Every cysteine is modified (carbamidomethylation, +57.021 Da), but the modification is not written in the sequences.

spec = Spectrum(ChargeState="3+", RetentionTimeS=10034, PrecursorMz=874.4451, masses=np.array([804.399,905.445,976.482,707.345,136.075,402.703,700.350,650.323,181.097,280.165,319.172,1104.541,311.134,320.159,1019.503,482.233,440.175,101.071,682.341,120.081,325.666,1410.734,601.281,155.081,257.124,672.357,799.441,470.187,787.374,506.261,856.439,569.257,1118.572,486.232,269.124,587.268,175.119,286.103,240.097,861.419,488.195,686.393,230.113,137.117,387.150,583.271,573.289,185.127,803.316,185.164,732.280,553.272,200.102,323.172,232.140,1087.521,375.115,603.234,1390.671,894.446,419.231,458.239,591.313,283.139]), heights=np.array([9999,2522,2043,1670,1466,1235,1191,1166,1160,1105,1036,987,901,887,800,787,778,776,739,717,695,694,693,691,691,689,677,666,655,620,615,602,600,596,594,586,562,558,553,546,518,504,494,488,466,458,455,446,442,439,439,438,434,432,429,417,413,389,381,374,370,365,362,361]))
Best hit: VDGN[Deamidated]SLIVGYVIGTQQATPGPAYSGR (0.99)
Modifications: deamidation on N4; Formula: C115H181N31O39; Calculated mass: 2620.3133 Da; Error: +0.1 ppm; Intensity explained: 70%; Source protein: Cell adhesion molecule CEACAM6 (CEACAM6, P40199); Taxon: Homo sapiens; Neutral mass: 2620.313 Da; Residues whose order the peaks leave open: V1-N4, S5-L6, V8-G9, G13-Q15
Interpreted peaks:
101.07,imm(Q)
136.08,imm(Y)
155.08,internal PG
175.12,y1
200.10,internal QA
230.11,internal TQ
232.14,y2
257.12,internal QQ
319.17,y3
320.16,internal VGY
323.17,internal PGPA
325.67,y6++
375.12,internal DGN[Deamidated]S
387.15,b4
402.70,y8++
419.23,internal VGYV
482.23,y4
486.23,internal PGPAY
553.27,y5
569.26,b6-H2O
587.27,b6
650.32,y6
672.36,a7
682.34,b7-H2O
700.35,b7
707.35,y7
787.37,y8-NH3
804.40,y8
856.44,b9
905.45,y9
976.48,y10
1019.50,b10
1087.52,y11-NH3
1104.54,y11
1118.57,b11
1390.67,y14

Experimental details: This sample is of Homo sapiens origin. Recorded for this sample: material: breast tumour tissue (FFPE) spiked with super-SILAC mix. The sample was digested using trypsin. Tandem mass spectra were obtained by HCD.